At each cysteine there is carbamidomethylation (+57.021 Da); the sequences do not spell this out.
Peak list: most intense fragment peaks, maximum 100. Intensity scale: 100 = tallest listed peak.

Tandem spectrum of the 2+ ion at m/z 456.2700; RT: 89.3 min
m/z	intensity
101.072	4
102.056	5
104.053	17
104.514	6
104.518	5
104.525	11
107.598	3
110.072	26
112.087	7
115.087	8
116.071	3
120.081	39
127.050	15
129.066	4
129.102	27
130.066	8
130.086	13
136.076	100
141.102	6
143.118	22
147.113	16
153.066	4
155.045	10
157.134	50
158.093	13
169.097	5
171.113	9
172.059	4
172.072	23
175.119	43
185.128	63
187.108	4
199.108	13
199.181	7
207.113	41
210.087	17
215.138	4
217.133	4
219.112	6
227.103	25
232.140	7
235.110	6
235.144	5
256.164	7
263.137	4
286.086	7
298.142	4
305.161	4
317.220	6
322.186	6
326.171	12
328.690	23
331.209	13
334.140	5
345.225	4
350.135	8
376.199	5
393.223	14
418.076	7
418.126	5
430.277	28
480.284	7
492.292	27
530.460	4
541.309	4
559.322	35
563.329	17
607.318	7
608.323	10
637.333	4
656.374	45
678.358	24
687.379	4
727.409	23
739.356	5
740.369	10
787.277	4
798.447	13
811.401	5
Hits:
- LAAPEVVGR (prob. 99%)
Modified residues: none
Theoretical neutral mass: 910.5236 Da
Precursor mass error: +2.0 ppm
Explained intensity: 35%
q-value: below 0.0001
Source protein: TldD/PmbA family protein (L490_4180, A0ABR4RII5)
Location: 216-224
Measured neutral mass: 910.525 Da
Order taken from the database: none
Fragment assignments:
mz,ion
175.119,y1
232.140,y2
331.209,y3
430.277,y4
559.322,y5
656.374,y6
328.690,y6++
727.409,y7
798.447,y8
185.128,b2
256.164,b3
158.093,y1-NH3
541.309,y5-H2O
157.134,a2
298.142,int APE
326.171,int PEV
102.056,Imm-E
112.087,Imm-R-NH3

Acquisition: This one is from Bordetella bronchiseptica. Sample conditions: material: cells; medium: Stainer-Scholte medium. Peptides were produced with trypsin as the protease. Spectra from Q Exactive.